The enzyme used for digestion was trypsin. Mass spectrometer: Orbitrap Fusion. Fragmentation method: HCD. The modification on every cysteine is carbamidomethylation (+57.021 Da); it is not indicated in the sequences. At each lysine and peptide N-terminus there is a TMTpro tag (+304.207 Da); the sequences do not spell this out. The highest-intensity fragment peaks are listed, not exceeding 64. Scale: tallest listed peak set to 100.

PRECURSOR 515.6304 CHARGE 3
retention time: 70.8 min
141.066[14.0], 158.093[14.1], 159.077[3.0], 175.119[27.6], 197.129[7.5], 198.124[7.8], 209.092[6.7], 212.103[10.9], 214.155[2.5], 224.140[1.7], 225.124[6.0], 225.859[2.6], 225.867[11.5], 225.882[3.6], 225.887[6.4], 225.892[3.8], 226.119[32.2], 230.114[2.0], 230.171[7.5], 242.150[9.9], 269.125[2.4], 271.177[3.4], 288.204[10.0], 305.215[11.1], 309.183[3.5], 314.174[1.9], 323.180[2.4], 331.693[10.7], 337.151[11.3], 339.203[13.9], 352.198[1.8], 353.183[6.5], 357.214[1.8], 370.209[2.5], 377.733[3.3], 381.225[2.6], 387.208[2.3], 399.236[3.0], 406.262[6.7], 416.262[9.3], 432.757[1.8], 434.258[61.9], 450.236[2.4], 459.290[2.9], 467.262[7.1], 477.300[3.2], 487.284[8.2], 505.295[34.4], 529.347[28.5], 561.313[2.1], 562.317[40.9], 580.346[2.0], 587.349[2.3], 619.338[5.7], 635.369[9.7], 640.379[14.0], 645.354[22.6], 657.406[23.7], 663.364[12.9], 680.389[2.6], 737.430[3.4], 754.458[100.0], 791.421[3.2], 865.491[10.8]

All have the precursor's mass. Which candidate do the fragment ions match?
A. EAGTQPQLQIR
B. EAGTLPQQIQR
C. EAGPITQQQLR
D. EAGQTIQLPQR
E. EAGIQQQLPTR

A, EAGTQPQLQIR.

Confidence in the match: almost certain, 99%
Annotation:
141.066 → int GT-18
158.093 → y1-17
159.077 → int GT
175.119 → y1
198.124 → int QP-28
212.103 → int TQ-18
214.155 → int QL-28
226.119 → int QP
230.114 → int TQ
242.150 → int QL
271.177 → y2-17
288.204 → y2
305.215 → intact tag
339.203 → int PQL
370.209 → int QLQ
377.733 → y6^2
399.236 → y3-17
406.262 → a1
416.262 → y3
434.258 → b1
467.262 → int QPQL
477.300 → a2
487.284 → b2-18
505.295 → b2
529.347 → y4
562.317 → b3
580.346 → int PQLQI
635.369 → a4
640.379 → y5-17
645.354 → b4-18
657.406 → y5
663.364 → b4
737.430 → y6-17
754.458 → y6
791.421 → b5
865.491 → y7-17